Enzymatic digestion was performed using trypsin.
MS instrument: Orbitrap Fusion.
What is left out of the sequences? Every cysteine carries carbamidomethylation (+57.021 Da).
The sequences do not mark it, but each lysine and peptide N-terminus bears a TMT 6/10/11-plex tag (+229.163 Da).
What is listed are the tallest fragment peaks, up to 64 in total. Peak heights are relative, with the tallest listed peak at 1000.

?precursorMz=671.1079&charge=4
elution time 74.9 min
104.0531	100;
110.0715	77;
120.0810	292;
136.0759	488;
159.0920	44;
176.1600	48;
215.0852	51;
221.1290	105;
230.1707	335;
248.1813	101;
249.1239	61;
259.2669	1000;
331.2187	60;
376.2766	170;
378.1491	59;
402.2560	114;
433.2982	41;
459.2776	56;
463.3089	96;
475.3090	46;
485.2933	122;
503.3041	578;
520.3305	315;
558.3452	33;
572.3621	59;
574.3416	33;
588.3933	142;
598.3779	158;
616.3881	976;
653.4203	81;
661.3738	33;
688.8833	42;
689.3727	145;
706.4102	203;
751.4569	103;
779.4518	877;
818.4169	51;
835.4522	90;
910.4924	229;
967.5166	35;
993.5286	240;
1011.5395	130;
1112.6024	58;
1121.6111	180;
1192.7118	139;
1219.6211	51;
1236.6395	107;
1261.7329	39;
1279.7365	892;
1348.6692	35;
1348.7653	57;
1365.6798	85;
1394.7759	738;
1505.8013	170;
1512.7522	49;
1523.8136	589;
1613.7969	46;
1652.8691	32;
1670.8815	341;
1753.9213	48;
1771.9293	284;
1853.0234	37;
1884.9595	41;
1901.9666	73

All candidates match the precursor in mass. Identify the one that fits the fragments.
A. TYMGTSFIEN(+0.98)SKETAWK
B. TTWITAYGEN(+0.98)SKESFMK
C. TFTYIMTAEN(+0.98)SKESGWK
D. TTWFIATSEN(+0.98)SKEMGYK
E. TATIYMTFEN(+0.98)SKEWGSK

Chosen: E (TATIYMTFEN(+0.98)SKEWGSK). The number of matched b and y ions is 2 for A, 2 for B, 8 for C, 2 for D and 18 for E.

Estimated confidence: 95%
Peak assignments: imm. M at 104.05; imm. F at 120.08; imm. Y at 136.08; imm. W at 159.09; int(TF-CO) at 221.13; cleaved tag at 230.17; int(TF) at 249.12; b1 at 331.22; y1 at 376.28; b2 at 402.26; y2 at 463.31; a3 at 475.31; b3-H2O at 485.29; b3 at 503.30; y3 at 520.33; int(SKE) at 574.34; a4 at 588.39; b4-H2O at 598.38; b4 at 616.39; y8-H2O++ at 688.88; int(EN(+0.98)SK) at 689.37; y4 at 706.41; a5 at 751.46; b5 at 779.45; y5 at 835.45; b6 at 910.49; b7-H2O at 993.53; b7 at 1011.54; y6 at 1192.71; y7-H2O at 1261.73; y7 at 1279.74; y8 at 1394.78; y9-H2O at 1505.80; y9 at 1523.81; y10-H2O at 1652.87; y10 at 1670.88; y11-H2O at 1753.92; y11 at 1771.93; y12-H2O at 1884.96